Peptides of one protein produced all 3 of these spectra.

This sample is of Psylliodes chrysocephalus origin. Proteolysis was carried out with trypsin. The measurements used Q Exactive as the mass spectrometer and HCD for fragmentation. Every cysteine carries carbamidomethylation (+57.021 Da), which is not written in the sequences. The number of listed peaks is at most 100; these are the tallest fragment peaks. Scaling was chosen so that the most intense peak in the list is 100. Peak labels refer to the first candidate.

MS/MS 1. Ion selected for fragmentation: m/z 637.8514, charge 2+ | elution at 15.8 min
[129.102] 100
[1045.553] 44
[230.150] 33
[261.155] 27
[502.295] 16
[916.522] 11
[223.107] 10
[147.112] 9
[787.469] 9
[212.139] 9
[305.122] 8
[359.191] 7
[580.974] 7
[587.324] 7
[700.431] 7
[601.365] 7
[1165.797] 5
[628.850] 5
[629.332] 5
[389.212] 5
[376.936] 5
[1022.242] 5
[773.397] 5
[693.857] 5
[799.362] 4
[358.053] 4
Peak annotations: 129.102 -> y1-H2O, 147.112 -> y1, 212.139 -> b2-H2O, 230.150 -> b2, 261.155 -> y2, 359.191 -> b3, 389.212 -> y3, 502.295 -> y4, 587.324 -> y10++, 601.365 -> y5, 628.850 -> p-H2O++, 629.332 -> p-NH3++, 700.431 -> y6, 773.397 -> b7, 787.469 -> y7, 916.522 -> y8, 1045.553 -> y9
Call: TKEESVVLQNK (confidence 99%)

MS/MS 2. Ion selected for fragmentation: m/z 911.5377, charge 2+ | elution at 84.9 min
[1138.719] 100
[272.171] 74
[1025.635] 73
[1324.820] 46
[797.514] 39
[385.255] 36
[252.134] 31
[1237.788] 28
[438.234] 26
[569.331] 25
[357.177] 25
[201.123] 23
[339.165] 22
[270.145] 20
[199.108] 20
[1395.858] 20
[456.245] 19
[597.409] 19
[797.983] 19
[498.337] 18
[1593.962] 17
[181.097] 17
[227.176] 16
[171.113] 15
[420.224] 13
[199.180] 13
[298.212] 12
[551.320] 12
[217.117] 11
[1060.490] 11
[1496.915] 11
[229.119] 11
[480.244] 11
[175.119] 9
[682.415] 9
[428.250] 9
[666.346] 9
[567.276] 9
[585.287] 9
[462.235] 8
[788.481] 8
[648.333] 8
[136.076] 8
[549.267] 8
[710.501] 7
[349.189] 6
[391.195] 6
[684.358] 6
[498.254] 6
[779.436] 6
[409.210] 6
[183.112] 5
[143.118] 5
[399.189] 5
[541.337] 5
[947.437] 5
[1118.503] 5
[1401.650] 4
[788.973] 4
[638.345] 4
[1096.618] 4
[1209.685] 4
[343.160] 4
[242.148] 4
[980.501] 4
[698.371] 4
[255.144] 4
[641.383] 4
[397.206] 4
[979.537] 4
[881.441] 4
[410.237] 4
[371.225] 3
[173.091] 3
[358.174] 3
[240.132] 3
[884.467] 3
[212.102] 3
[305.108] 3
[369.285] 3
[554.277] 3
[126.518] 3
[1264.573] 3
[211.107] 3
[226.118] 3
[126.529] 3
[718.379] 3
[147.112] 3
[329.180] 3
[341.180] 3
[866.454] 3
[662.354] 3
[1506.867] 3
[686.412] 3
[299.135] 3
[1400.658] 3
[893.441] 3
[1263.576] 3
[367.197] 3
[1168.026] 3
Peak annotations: 171.113 -> internal PT-CO, 173.091 -> internal TA, 175.119 -> y1, 181.097 -> internal PT-H2O, 199.108 -> internal PT, 199.180 -> internal LI-CO, 201.123 -> a2, 211.107 -> b2-H2O, 227.176 -> internal LI, 229.119 -> b2, 252.134 -> internal PTA-H2O, 255.144 -> y2-NH3, 270.145 -> internal PTA, 272.171 -> y2, 357.177 -> internal PTAS, 385.255 -> y3, 409.210 -> b4-H2O, 456.245 -> internal PTASV, 480.244 -> b5-H2O, 498.254 -> b5, 498.337 -> y4, 567.276 -> b6-H2O, 569.331 -> internal PTASVL, 585.287 -> b6, 597.409 -> y5, 666.346 -> b7-H2O, 684.358 -> b7, 779.436 -> b8-H2O, 788.481 -> y15-H2O++, 788.973 -> y15-NH3++, 1025.635 -> y9, 1138.719 -> y10, 1237.788 -> y11, 1324.820 -> y12, 1395.858 -> y13, 1496.915 -> y14, 1593.962 -> y15
Call: EVPTASVLIDSIVLIPR (confidence 99%)

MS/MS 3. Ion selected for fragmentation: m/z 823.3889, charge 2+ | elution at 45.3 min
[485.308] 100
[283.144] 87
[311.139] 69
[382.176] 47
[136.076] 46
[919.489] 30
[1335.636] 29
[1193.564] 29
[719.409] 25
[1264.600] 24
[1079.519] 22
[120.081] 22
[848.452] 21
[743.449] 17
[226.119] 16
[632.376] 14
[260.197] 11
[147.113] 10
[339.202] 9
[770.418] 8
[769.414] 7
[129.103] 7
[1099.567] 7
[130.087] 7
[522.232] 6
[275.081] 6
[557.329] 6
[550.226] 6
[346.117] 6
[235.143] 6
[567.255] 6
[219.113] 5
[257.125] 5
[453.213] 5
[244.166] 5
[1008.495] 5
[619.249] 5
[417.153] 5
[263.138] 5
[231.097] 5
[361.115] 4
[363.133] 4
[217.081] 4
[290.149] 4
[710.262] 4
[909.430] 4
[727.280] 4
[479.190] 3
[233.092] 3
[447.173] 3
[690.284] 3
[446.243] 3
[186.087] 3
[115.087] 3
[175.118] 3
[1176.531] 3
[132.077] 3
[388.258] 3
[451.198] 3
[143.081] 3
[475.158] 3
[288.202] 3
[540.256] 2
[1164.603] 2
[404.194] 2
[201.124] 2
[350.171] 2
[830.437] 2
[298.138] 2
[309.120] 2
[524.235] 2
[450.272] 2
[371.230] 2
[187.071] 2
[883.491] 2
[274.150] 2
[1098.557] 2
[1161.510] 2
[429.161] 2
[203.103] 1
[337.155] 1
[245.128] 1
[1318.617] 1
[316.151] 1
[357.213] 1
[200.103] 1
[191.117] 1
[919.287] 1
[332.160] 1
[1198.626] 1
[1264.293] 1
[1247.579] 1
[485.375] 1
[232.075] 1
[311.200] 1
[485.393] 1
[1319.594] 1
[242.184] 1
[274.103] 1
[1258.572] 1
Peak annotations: 115.087 -> internal AA-CO, 120.081 -> immonium F, 129.103 -> y1-H2O, 130.087 -> y1-NH3, 136.076 -> immonium Y, 143.081 -> internal AA, 147.113 -> y1, 186.087 -> internal AN, 191.117 -> internal FA-CO, 217.081 -> internal ES, 219.113 -> internal FA, 226.119 -> internal PQ, 232.075 -> internal CA, 242.184 -> y2-H2O, 245.128 -> internal FP, 257.125 -> internal AAN, 260.197 -> y2, 275.081 -> internal NC, 283.144 -> a2, 290.149 -> internal FAA, 311.139 -> b2, 332.160 -> internal SFP, 339.202 -> internal PQI, 346.117 -> internal ANC, 361.115 -> internal CAE, 371.230 -> y3-NH3, 382.176 -> b3, 388.258 -> y3, 404.194 -> internal FAAN, 417.153 -> internal AANC, 453.213 -> b4, 475.158 -> internal NCAE, 485.308 -> y4, 550.226 -> b5-NH3, 567.255 -> b5, 632.376 -> y5, 710.262 -> b6-NH3, 719.409 -> y6, 727.280 -> b6, 830.437 -> y7-H2O, 848.452 -> y7, 919.489 -> y8, 1079.519 -> y9, 1176.531 -> y10-NH3, 1193.564 -> y10, 1247.579 -> y11-NH3, 1264.600 -> y11, 1318.617 -> y12-NH3, 1335.636 -> y12
Call: YFAANCAESFPQIK (confidence 99%)

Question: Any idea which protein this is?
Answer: Laminin subunit beta-1 (PSYICH_LOCUS4601, A0A9P0CS25).